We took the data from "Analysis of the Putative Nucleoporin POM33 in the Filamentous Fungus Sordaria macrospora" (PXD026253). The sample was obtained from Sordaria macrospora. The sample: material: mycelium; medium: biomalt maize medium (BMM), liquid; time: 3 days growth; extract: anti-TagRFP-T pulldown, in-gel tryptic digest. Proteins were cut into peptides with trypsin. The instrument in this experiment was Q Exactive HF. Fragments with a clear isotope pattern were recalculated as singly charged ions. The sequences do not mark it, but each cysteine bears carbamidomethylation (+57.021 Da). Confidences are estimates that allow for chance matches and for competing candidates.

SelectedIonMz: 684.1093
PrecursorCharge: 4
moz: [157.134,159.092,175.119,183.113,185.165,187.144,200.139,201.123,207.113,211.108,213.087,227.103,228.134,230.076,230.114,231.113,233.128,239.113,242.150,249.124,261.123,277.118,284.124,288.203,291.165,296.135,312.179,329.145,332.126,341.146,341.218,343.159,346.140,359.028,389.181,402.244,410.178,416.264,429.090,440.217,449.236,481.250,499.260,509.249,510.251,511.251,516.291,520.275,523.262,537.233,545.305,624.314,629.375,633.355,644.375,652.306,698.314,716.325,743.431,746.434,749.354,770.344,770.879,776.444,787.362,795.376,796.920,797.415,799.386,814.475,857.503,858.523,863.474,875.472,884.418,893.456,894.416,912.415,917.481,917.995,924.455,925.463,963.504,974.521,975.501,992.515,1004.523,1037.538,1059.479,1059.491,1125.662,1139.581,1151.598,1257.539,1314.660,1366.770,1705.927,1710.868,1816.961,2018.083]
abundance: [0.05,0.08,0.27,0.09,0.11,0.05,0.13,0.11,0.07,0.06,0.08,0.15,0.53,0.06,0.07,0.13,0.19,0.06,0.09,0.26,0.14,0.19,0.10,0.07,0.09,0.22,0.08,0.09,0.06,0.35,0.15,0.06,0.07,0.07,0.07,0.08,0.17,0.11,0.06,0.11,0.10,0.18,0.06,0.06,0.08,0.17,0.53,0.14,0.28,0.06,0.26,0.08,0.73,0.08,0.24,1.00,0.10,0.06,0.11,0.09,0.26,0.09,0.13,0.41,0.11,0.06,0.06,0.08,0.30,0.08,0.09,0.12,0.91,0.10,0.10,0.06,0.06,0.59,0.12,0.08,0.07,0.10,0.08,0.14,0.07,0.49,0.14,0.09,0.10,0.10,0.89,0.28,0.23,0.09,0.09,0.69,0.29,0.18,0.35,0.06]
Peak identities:
1125.662,y10
1816.961,y16-17
341.146,int. PDQ
1705.927,y15
175.119,y1
249.124,a2
545.305,y4
644.375,y5
277.118,b2
511.251,int. PDQVA
917.481,y16^2
416.264,y3
743.431,y6
787.362,b7
698.314,b6-18
770.344,b7-17
797.415,y14^2+i
814.475,y7
716.325,b6
796.920,y14^2
2018.083,y18
343.159,int. DQV
Candidate peptides:
1. EFPDQVAIQLNDTHPTLAVVELQR: 0.98
Mods: none | Calculated monoisotopic mass: 2732.4133 Da | Mass error: -1.9 ppm | Bond coverage: 13 of 23 | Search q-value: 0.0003 | Protein match: Alpha-1,4 glucan phosphorylase (SMACR_09126, A0A8S8ZGG3) | Protein positions: 378-401 | Observed mass: 2732.408 Da